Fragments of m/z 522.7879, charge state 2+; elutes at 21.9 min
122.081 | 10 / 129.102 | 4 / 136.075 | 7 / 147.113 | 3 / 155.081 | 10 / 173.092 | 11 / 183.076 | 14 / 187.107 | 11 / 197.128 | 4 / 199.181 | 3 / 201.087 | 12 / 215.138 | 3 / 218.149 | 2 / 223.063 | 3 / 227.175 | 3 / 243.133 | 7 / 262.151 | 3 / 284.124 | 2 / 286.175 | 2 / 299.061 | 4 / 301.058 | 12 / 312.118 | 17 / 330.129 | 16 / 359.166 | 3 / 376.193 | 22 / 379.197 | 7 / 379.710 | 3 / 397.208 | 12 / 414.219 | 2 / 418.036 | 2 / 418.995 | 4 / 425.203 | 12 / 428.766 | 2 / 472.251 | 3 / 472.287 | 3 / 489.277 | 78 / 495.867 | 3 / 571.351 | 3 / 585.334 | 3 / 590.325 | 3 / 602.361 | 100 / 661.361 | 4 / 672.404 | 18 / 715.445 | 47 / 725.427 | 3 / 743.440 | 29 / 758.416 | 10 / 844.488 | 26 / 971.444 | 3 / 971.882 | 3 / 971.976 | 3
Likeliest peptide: EAEIILNSR [firm, 99%]
Mods: none
Share of listed intensity explained: 67%
Bond coverage: 6 of 8
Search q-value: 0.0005
Organism: Spironucleus salmonicida
Measured neutral mass: 1043.561 Da
Residues whose order the peaks leave open: E1-A2, S8-R9
Annotation: y2 (262.15); y3 (376.19); y4 (489.28); y5 (602.36); y6 (715.45); y7 (844.49); b2 (201.09); b3 (330.13); y3-17 (359.17); y4-17 (472.25); y5-17 (585.33); b2-18 (183.08); b3-18 (312.12); b4-18 (425.20); a2 (173.09); internal II-28 (199.18); internal EI-28 (215.14); internal II (227.18); internal EI (243.13)

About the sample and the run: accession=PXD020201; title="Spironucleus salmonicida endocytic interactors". Taxon: Spironucleus salmonicida. The study looks at the endocytic system of Giardia lamblia and related metamonads, including clathrin heavy chain (CHC) and light chain across lineages. For Spironucleus salmonicida, HA-tagged CHC interactors were identified by native (non-cross-linked) co-immunoprecipitation, with co-IPs from non-transgenic wild-type parasites as controls. Sample details: extract: native anti-HA co-immunoprecipitation eluate. The protein sample was treated with trypsin for digestion. Acquired on Orbitrap Fusion Lumos.